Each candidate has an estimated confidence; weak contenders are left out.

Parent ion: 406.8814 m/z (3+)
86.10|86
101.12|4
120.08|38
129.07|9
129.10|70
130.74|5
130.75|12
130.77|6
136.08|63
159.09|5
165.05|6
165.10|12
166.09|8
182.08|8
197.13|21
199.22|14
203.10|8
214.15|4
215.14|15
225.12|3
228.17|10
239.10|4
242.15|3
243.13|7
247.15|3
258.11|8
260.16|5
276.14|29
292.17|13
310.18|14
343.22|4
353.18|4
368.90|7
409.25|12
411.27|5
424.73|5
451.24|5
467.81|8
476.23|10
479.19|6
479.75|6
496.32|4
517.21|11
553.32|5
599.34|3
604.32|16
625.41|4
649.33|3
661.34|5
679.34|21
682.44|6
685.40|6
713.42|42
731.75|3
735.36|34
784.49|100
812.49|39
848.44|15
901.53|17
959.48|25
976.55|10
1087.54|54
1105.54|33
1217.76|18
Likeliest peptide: LEQIMKDRW (confidence 99%)
PTMs: none | Chemical formula: C54H87N15O15S | Matched intensity: 31% | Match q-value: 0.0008 | Observed mass: 1217.622 Da | Order not shown by the fragments: D7-W9
Peak identities:
86.10|86 <immonium L/I>
101.12|4 <unknown>
120.08|38 <unknown>
129.07|9 <unknown>
129.10|70 <unknown>
130.74|5 <unknown>
130.75|12 <unknown>
130.77|6 <unknown>
136.08|63 <unknown>
159.09|5 <immonium W>
165.05|6 <unknown>
165.10|12 <unknown>
166.09|8 <unknown>
182.08|8 <unknown>
197.13|21 <unknown>
199.22|14 <unknown>
203.10|8 <unknown>
214.15|4 <unknown>
215.14|15 <a2>
225.12|3 <b2-H2O>
228.17|10 <unknown>
239.10|4 <unknown>
242.15|3 <unknown>
243.13|7 <b2>
247.15|3 <unknown>
258.11|8 <unknown>
260.16|5 <unknown>
276.14|29 <unknown>
292.17|13 <unknown>
310.18|14 <unknown>
343.22|4 <unknown>
353.18|4 <b3-H2O>
368.90|7 <unknown>
409.25|12 <unknown>
411.27|5 <unknown>
424.73|5 <y6²⁺>
451.24|5 <unknown>
467.81|8 <unknown>
476.23|10 <y3>
479.19|6 <unknown>
479.75|6 <y7-H2O²⁺>
496.32|4 <unknown>
517.21|11 <unknown>
553.32|5 <unknown>
599.34|3 <unknown>
604.32|16 <y4>
625.41|4 <unknown>
649.33|3 <unknown>
661.34|5 <unknown>
679.34|21 <unknown>
682.44|6 <unknown>
685.40|6 <unknown>
713.42|42 <unknown>
731.75|3 <unknown>
735.36|34 <y5>
784.49|100 <unknown>
812.49|39 <unknown>
848.44|15 <y6>
901.53|17 <unknown>
959.48|25 <y7-NH3>
976.55|10 <unknown>
1087.54|54 <y8-H2O>
1105.54|33 <y8>
1217.76|18 <unknown>

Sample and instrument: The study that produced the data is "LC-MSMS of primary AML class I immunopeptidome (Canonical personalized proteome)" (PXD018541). The sample was prepared from Homo sapiens. Recorded for this sample: material: xenograft tumor from NSG mouse; clinical group: acute myeloid leukemia; extract: MHC class I peptides. The peptides were not produced by a protease digestion step. The instrument in this experiment was Q Exactive HF.